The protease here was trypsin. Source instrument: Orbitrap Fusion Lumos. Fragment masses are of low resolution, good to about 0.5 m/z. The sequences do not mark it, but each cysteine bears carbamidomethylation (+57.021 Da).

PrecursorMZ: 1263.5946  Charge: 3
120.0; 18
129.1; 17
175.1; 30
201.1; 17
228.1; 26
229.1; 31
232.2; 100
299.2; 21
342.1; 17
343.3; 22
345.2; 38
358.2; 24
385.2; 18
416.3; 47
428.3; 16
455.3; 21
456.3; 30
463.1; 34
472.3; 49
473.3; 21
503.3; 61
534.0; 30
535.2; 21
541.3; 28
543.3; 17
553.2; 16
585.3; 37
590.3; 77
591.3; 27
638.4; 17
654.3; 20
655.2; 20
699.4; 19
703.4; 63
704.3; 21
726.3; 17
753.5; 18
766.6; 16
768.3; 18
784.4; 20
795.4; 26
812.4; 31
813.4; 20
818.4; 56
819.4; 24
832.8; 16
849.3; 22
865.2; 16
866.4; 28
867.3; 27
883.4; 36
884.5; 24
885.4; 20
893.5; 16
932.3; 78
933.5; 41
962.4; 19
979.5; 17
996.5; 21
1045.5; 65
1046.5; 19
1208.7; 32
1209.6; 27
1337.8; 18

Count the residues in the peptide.
It has 34 residues.

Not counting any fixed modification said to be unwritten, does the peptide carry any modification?
Yes, the peptide has oxidation on M11 and oxidation on M19.

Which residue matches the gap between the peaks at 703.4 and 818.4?
Difference 115.0, in line with aspartate (D) (residue mass 115.0).

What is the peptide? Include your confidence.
{"DLENLNLAIAM(+15.99)ADEVFTNM(+15.99)NAEEYLNDLSSALGR": "99%"}

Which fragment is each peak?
{"y1": 175.1, "y2": 232.2, "y3": 345.2, "y4": 416.3, "y5": 503.3, "y6": 590.3, "y7": 703.4, "y8": 818.4, "y9": 932.3, "y10": 1045.5, "y11": 1208.7, "y12": 1337.8, "b2": 229.1, "b3": 358.2, "b4": 472.3, "b5": 585.3, "b6": 699.4, "b7": 812.4, "b8": 883.4, "b7-NH3": 795.4, "b8-NH3": 866.4, "b9-NH3": 979.5, "a2": 201.1, "b9 or b18++": 996.5, "imm. F": 120.0, "b4 isotope": 473.3, "y6 isotope": 591.3, "y7 isotope": 704.3, "b7 isotope": 813.4, "y8 isotope": 819.4, "b8 isotope": 884.5, "y9 isotope": 933.5, "y10 isotope": 1046.5, "y11 isotope": 1209.6}

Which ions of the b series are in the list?
b2, b3, b4, b5, b6, b7 and b8.

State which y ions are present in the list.
y1, y2, y3, y4, y5, y6, y7, y8, y9, y10, y11 and y12.

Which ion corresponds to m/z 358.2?
What appears at m/z 358.2 is b3, namely the first 3 residues (DLE), charge 1+.

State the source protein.
Uncharacterized protein (SPN3US_0047, G5DEE0), residues 192 to 225.